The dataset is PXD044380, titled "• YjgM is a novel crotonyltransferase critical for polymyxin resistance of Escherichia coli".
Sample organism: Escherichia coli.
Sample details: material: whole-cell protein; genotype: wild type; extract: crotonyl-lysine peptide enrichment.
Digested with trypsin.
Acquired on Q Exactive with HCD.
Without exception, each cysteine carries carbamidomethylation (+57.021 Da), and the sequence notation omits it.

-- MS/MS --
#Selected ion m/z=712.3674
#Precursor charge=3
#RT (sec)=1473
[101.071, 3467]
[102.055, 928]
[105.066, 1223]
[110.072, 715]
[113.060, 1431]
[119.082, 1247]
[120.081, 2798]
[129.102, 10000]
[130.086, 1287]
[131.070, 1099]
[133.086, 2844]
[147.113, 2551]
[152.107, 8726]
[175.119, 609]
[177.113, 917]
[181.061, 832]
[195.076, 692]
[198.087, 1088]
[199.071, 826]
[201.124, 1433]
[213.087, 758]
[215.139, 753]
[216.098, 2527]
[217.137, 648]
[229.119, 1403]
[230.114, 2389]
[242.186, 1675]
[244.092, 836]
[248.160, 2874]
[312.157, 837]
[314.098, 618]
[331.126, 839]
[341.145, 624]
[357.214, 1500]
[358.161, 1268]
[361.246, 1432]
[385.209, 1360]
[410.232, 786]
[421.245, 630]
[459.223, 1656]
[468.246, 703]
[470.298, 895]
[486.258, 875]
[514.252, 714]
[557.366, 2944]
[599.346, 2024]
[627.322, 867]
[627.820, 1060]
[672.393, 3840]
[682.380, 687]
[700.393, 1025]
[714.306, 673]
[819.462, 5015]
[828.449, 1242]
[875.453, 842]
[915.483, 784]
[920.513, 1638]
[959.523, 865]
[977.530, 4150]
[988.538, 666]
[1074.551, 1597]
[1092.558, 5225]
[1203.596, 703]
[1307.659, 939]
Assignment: LKDLETQSQDGTFDK[Crotonyl]LTK (prob. 0.99)
Modified residues: crotonylation on K15
Molecular formula: C93H151N23O34
Monoisotopic mass: 2134.0794 Da
Precursor error: +0.5 ppm
Share of listed intensity explained: 72%
Backbone bonds with an ion: 16 of 17
Neutral mass: 2134.080 Da
Fragment ions:
y1+	147.113
y2+	248.160
y3+	361.246
y4+	557.366
y5+	672.393
y6+	819.462
y6++	410.232
y7+	920.513
y8+	977.530
y9+	1092.558
y11+	1307.659
b2+	242.186
b3+	357.214
b4+	470.298
b5+	599.346
b6+	700.393
b7+	828.449
b8+	915.483
y1-H2O+	129.102
y1-NH3+	130.086
y8-H2O+	959.523
y9-H2O+	1074.551
y10-NH3+	1203.596
b6-H2O+	682.380
internal QS-H2O	198.087
internal DL-CO	201.124
internal LT	215.139
internal QS	216.098
internal DL	229.119
internal TQ	230.114
internal QD	244.092
internal DK[Crotonyl]	312.157
internal SQD	331.126
internal DLE	358.161
internal FDK[Crotonyl]	459.223
internal KDLE	486.258
immonium Q	101.071
immonium E	102.055
immonium F	120.081